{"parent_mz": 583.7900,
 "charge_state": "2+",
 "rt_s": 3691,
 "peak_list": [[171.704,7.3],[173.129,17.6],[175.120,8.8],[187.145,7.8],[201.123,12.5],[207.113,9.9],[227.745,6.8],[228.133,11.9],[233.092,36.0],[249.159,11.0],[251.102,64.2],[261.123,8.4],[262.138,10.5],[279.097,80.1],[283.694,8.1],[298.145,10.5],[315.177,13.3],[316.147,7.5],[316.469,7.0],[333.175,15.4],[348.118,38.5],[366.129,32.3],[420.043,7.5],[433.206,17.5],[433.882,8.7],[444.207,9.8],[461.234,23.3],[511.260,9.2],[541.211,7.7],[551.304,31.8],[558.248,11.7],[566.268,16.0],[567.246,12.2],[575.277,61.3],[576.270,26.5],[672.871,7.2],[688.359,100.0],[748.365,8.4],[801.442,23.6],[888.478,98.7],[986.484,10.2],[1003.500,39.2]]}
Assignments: 262.138 y2, 333.175 y3, 461.234 y4, 575.277 y5, 688.359 y6, 801.442 y7, 888.478 y8, 1003.500 y9, 279.097 b2, 366.129 b3, 316.147 y3-NH3, 444.207 y4-NH3, 558.248 y5-NH3, 986.484 y9-NH3, 348.118 b3-H2O, 251.102 a2, 173.129 int. SL-CO, 201.123 int. SL, 228.133 int. LN
Candidate peptides:
#1 YDSLLNQADK (confidence 99%)
PTMs: none
Elemental formula: C50H79N13O19
Theoretical neutral mass: 1165.5615 Da
Precursor error: +3.4 ppm
Matched intensity: 70%
Bond coverage: 8 of 9
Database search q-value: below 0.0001
Protein: Glutamine synthetase (glnA, O66514)
Protein's organism: Aquifex aeolicus
Order not fixed by the main ion series: D9-K10

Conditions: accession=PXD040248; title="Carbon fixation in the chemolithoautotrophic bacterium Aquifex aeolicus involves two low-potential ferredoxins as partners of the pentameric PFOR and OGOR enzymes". The specimen is from Aquifex aeolicus. Experimental condition: strain: VF5; material: cells; medium: SME mineral medium with H2/CO2 and thiosulfate; time: late exponential phase; extract: soluble fraction. Enzyme used for proteolysis: trypsin. The spectra come from Q Exactive, and fragmentation was by HCD.